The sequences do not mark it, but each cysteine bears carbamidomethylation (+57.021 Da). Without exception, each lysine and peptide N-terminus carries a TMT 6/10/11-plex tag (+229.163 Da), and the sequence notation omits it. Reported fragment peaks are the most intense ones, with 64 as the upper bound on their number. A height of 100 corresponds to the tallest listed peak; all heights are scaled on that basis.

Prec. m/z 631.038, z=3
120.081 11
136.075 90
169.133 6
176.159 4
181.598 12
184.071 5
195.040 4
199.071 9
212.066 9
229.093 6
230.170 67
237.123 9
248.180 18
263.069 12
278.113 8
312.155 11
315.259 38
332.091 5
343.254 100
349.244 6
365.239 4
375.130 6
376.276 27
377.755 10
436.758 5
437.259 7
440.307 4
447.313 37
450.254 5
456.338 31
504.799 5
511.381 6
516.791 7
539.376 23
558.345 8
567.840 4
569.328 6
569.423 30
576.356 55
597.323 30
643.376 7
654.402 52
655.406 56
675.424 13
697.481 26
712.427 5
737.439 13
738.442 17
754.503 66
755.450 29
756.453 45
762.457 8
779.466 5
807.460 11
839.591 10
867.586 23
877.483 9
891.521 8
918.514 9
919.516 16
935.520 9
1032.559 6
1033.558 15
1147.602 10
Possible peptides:
  LLLQGLM[Oxidation]DSVEAK (0.99)
Mods: oxidation on M7
Intensity explained: 45%
Backbone bonds with an ion: 12 of 12
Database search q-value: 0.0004
Measured neutral mass: 1890.092 Da
Matched peaks:
| m/z | ion |
|---|---|
| 343.25 | b1 |
| 230.17 | whole tag |
| 754.50 | b5 |
| 576.36 | y3 |
| 315.26 | a1 |
| 447.31 | y2 |
| 456.34 | b2 |
| 569.42 | b3 |
| 376.28 | y1 |
| 697.48 | b4 |
| 867.59 | b6 |
| 675.42 | y4 |
| 839.59 | a6 |
| 877.48 | y6 |
| 558.35 | y3-H2O |
| 762.46 | y5 |

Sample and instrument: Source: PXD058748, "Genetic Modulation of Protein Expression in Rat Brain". Sample: Rattus norvegicus. Sample conditions: material: whole brain. Digestion enzyme: trypsin. Note that the data were acquired on Orbitrap Fusion with HCD fragmentation.